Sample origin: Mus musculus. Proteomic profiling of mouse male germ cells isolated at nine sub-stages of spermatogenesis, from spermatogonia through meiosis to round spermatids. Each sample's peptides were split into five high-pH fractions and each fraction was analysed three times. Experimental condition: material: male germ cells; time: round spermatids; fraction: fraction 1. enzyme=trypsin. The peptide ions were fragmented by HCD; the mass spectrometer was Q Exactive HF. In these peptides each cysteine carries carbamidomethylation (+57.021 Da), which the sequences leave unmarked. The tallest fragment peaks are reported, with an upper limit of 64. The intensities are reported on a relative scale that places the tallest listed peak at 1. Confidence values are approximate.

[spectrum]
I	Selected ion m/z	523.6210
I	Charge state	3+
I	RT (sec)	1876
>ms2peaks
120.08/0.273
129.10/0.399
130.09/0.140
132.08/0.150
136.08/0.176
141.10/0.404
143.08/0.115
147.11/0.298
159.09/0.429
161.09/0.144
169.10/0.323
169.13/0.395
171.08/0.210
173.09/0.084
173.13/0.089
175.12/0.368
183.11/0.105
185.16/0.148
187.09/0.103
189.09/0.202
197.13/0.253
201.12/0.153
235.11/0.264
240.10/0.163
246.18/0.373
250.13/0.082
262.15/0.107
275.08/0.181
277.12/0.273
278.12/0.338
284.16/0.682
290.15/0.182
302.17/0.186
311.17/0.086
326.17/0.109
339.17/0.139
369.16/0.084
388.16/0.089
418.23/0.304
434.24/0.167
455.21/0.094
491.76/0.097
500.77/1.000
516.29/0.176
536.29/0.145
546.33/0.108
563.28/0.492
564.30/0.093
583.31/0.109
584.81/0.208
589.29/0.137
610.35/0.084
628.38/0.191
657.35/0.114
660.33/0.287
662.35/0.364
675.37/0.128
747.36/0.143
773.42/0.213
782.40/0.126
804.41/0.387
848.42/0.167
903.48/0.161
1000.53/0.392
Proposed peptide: STLVPAPVEEKPSSK, probability 0.99
Formula: C69H117N17O24
Theoretical neutral mass: 1567.8457 Da
Error: -2.9 ppm
Explained intensity: 39%
Cleavages seen: 12 of 14
Species: Mus musculus
Cleavage: one end was not made by the enzyme
Residues the ladder does not order: S1-T2
Ion assignments: y1-18 (129.10); y1-17 (130.09); y1 (147.11); y3(2+) (161.09); b2-18 (171.08); b2 (189.09); b3-18 (284.16); b3 (302.17); PVE internal (326.17); y4 (418.23); PVEE internal (455.21); y9-18(2+) (491.76); y9(2+) (500.77); y10(2+) (536.29); y5 (546.33); PVEEK internal (583.31); y11(2+) (584.81); y6 (675.37); y7 (804.41); y8 (903.48); y9 (1000.53)